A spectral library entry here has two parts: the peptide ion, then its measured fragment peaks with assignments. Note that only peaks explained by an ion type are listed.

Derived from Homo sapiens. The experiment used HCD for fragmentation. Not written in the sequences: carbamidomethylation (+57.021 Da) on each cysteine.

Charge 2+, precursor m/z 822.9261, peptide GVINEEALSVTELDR
129.103	10	a2
157.134	11	internal AL-CO
175.119	15	y1
185.129	15	internal AL
228.134	9	internal IN
243.132	9	internal EL
244.093	9	internal NE
270.181	8	b3
290.148	7	y2
314.170	29	internal EAL
357.178	9	internal INE
633.322	37	y5
732.388	32	y6
819.421	100	y7
932.517	51	y8
1003.549	79	y9
1132.575	69	y10
1261.619	40	y11
1375.689	51	y12
Probability: 99%

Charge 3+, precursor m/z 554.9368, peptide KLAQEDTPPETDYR
175.118	3	y1
313.222	5	b3
338.182	65	y2
390.680	15	y6²⁺
393.703	7	b7²⁺
424.257	3	b4-NH3
430.200	3	y7-H2O²⁺
439.205	66	y7²⁺
441.279	3	b4
443.176	4	internal EDTP
453.207	4	y3
540.228	18	internal PPETD
553.299	3	b5-NH3
570.324	6	b5
683.298	15	y5
685.352	16	b6
758.403	7	a7
762.343	5	y6-H2O
768.387	23	b7-H2O
780.351	100	y6
786.398	40	b7
877.403	21	y7
Probability: 99%